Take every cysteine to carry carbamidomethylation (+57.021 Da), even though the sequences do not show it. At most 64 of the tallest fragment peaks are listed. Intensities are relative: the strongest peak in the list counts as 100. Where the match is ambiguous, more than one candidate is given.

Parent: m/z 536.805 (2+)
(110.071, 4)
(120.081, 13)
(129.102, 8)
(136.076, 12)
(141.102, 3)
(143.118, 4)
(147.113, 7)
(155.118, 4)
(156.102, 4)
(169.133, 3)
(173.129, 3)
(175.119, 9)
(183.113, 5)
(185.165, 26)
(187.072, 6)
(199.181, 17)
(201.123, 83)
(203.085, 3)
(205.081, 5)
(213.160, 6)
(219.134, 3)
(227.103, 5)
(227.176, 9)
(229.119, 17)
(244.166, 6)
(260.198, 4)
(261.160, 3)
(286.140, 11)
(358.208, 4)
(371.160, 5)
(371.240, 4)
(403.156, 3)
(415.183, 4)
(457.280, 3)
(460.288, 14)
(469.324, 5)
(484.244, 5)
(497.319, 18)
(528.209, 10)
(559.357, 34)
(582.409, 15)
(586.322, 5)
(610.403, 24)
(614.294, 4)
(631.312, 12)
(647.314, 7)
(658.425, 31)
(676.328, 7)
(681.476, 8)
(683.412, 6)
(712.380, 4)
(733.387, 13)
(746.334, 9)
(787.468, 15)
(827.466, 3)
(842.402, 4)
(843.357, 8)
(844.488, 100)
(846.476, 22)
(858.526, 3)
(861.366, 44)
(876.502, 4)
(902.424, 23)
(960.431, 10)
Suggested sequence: DIGEVVATLR
Probability correct: 0.99
Mods: none; Calculated mass: 1071.5924 Da; Explained intensity: 43%; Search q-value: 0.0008; Residues the ladder does not order: D1-I2, A7-L9
Assignments: 175.119 -> y1, 460.288 -> y4, 559.357 -> y5, 658.425 -> y6, 787.468 -> y7, 844.488 -> y8, 229.119 -> b2, 286.140 -> b3, 415.183 -> b4, 371.240 -> y3-H2O, 827.466 -> y8-NH3, 201.123 -> a2, 187.072 -> internal-GE

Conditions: The sample was digested using trypsin. Run on Orbitrap Exploris 480.